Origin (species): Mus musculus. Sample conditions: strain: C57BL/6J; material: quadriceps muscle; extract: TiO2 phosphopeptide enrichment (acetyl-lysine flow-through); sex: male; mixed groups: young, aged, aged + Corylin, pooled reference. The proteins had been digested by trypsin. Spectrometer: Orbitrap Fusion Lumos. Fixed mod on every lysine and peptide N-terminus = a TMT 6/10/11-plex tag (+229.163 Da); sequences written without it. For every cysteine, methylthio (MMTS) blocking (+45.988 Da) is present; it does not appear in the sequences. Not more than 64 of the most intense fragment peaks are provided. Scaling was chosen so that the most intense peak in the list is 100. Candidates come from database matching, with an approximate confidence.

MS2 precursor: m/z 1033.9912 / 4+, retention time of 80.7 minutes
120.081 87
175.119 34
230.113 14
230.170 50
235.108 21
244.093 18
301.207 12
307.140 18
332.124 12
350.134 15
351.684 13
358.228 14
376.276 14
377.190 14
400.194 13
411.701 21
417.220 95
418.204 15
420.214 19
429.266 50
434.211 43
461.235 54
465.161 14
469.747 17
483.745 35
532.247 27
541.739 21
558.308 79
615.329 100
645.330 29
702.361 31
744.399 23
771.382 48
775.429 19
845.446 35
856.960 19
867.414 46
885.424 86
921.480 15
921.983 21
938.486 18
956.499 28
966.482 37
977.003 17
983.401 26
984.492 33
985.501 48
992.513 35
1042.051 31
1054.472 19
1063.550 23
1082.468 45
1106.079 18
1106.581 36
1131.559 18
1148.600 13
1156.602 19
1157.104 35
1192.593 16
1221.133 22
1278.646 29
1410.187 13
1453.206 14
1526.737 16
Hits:
- AGAEGSS[Phospho]NVFSMFDQTQIQEFKEAFTVIDQNR, 90%
Molecular formula: C172[13C]8H277N44[15N]2O61PS | Theoretical neutral mass: 4131.9655 Da | Matched intensity: 58% | Observed mass: 4131.936 Da | Residues whose order the peaks leave open: S7-N8, F10-Q15, T16-F21, Q30-N31
Marked peaks:
| m/z | ion |
|---|---|
| 120.08 | imm(F) |
| 175.12 | y1 |
| 230.11 | int QT |
| 230.17 | whole tag |
| 235.11 | int FS |
| 244.09 | int DQ |
| 301.21 | b1 |
| 358.23 | b2 |
| 400.19 | y3-NH3 |
| 417.22 | y3 |
| 429.27 | b3 |
| 532.25 | y4 |
| 558.31 | b4 |
| 615.33 | b5 |
| 645.33 | y5 |
| 702.36 | b6 |
| 744.40 | y6 |
| 771.38 | b7-H3PO4 |
| 775.43 | y11 2+ |
| 845.45 | y7 |
| 885.42 | b8-H3PO4 |
| 983.40 | b8 |
| 984.49 | b9-H3PO4 |
| 992.51 | y8 |
| 1054.47 | a9 |
| 1063.55 | y9 |
| 1082.47 | b9 |
| 1131.56 | b10-H3PO4 |
| 1148.60 | y17 2+ |
| 1192.59 | y10 |